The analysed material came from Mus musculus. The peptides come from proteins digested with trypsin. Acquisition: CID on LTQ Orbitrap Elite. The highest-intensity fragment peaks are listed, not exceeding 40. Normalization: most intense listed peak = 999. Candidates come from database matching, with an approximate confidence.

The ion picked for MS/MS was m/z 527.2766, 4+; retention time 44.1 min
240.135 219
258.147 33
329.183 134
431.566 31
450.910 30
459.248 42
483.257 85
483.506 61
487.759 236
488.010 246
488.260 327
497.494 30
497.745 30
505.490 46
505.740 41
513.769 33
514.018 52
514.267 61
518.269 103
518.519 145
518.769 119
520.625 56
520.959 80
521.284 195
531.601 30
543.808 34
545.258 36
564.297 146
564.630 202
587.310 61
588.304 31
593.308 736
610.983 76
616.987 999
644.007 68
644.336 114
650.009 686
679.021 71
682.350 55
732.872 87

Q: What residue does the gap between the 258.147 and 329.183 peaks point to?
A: Observed difference: 71.036. Matching residue: alanine (A). Residue mass: 71.037.

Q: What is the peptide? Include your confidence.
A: ASVASEVSTTSSTSKPPTGRR
ID confidence: 0.99
Not ruled out: n/a

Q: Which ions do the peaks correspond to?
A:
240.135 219 b3-H2O
258.147 33 b3
329.183 134 b4
431.566 31 n/a
450.910 30 n/a
459.248 42 y13 3+
483.257 85 n/a
483.506 61 n/a
487.759 236 y19 4+
488.010 246 y19 4+ iso1
488.260 327 y14 3+
497.494 30 n/a
497.745 30 n/a
505.490 46 n/a
505.740 41 n/a
513.769 33 n/a
514.018 52 n/a
514.267 61 n/a
518.269 103 n/a
518.519 145 n/a
518.769 119 n/a
520.625 56 n/a
520.959 80 n/a
521.284 195 y15 3+
531.601 30 n/a
543.808 34 y10 2+
545.258 36 b6
564.297 146 y16 3+
564.630 202 y16 3+ iso1
587.310 61 n/a
588.304 31 n/a
593.308 736 y17 3+
610.983 76 n/a
616.987 999 y18 3+
644.007 68 n/a
644.336 114 n/a
650.009 686 y19 3+
679.021 71 y20 3+
682.350 55 n/a
732.872 87 n/a